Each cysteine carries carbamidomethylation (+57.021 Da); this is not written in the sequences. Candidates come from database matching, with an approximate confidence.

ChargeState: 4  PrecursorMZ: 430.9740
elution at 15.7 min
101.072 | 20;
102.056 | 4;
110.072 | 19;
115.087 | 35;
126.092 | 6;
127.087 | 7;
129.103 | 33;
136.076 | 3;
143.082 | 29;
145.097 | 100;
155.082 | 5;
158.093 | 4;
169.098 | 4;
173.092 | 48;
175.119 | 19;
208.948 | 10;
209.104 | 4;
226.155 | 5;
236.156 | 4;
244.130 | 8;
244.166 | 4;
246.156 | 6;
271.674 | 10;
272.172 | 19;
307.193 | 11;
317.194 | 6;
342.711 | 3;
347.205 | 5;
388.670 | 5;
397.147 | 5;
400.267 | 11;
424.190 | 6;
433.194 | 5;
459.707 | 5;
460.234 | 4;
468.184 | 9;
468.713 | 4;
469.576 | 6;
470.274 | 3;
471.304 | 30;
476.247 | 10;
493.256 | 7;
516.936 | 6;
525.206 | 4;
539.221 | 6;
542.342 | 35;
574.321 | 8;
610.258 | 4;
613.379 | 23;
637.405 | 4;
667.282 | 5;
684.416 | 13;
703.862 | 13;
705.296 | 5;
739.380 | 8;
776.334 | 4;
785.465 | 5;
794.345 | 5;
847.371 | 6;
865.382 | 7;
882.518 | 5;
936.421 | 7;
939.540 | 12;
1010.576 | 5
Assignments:
| m/z | ion |
|---|---|
| 175.119 | y1 |
| 272.172 | y2 |
| 400.267 | y3 |
| 471.304 | y4 |
| 236.156 | y4²⁺ |
| 542.342 | y5 |
| 271.674 | y5²⁺ |
| 613.379 | y6 |
| 307.193 | y6²⁺ |
| 684.416 | y7 |
| 342.711 | y7²⁺ |
| 785.465 | y8 |
| 882.518 | y9 |
| 939.540 | y10 |
| 470.274 | y10²⁺ |
| 1010.576 | y11 |
| 574.321 | y12²⁺ |
| 703.862 | y15²⁺ |
| 469.576 | y15³⁺ |
| 739.380 | y16²⁺ |
| 493.256 | y16³⁺ |
| 516.936 | y17³⁺ |
| 173.092 | b2 |
| 244.130 | b3 |
| 936.421 | b11 |
| 468.713 | b11²⁺ |
| 158.093 | y1-NH3 |
| 155.082 | b2-H2O |
| 459.707 | b11-H2O²⁺ |
| 145.097 | a2 |
| 115.087 | int AA-CO |
| 143.082 | int AA |
| 209.104 | int HA |
| 226.155 | int KP |
| 397.147 | int SGDH |
| 110.072 | imm H |
Suggested sequence: TAAASGDHAGPTAAAAKPR, 0.99
PTMs: none
Precursor error: +1.0 ppm
Explained intensity: 73%
Cleavages seen: 15 of 18
Precursor neutral mass: 1719.867 Da
Residues whose order the peaks leave open: T1-A2, S5-D7

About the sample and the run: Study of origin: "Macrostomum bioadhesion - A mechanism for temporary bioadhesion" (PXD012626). Sample source (organism): Macrostomum lignano. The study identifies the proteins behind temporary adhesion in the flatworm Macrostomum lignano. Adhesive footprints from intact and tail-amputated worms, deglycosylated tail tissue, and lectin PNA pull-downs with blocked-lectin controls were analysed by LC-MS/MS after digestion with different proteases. Sample details: strain: DV1; material: tail tissue; extract: deglycosylated. Digested with trypsin. MS/MS on Q Exactive, fragmentation by HCD.